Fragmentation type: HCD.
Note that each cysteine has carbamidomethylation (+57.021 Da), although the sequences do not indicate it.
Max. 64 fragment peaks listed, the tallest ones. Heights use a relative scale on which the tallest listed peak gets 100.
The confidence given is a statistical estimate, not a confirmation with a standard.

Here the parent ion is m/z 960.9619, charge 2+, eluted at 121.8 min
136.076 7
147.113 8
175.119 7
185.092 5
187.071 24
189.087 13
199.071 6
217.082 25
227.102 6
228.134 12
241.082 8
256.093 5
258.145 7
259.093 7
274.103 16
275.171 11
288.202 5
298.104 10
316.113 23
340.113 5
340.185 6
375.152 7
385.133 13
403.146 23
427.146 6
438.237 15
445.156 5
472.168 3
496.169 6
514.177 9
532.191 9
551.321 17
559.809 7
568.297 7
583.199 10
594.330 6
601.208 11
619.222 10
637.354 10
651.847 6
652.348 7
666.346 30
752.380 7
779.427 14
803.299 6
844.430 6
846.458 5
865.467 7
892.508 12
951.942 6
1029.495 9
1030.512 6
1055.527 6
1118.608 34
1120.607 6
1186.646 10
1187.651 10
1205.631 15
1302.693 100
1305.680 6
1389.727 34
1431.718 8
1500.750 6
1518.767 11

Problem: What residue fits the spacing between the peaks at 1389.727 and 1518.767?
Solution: Here the gap is 129.040, a match for glutamate (E) with its residue mass of 129.043.

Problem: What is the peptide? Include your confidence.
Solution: SEGEESPSPELIDLYQK (firm, 99%)

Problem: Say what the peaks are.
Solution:
- 1302.693: y11
- 1118.608: y9
- 1389.727: y12
- 666.346: y5
- 217.082: b2
- 187.071: internal EG
- 403.146: b4
- 316.113: internal EGE
- 551.321: y4
- 274.103: b3
- 1205.631: y10
- 438.237: y3
- 779.427: y6
- 385.133: b4-H2O
- 189.087: a2
- 892.508: y7
- 275.171: y2
- 1518.767: y13
- 601.208: b6-H2O
- 637.354: internal PSPELI
- 298.104: internal EGE-H2O
- 619.222: b6
- 514.177: b5-H2O
- 532.191: b5
- 241.082: internal EE-H2O
- 147.113: y1
- 258.145: y2-NH3
- 559.809: y9++
- 259.093: internal EE
- 652.348: y11++ 13C
- 136.076: immonium Y
- 375.152: a4
- 568.297: internal PELID
- 803.299: b8
- 651.847: y11++
- 227.102: internal PE
- 340.185: internal PEL
- 951.942: prec-H2O++
- 199.071: b2-H2O
- 1500.750: y13-H2O
- 256.093: b3-H2O
- 185.092: internal SP
- 445.156: internal EGEE

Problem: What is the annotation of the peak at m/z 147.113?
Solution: The peak at m/z 147.113 is assigned to y1, which represents the last residue (K), charge 1+.

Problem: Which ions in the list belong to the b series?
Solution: b2, b3, b4, b5, b6 and b8.

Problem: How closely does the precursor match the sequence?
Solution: The calculated m/z is 960.9573, so the error is +4.8 ppm.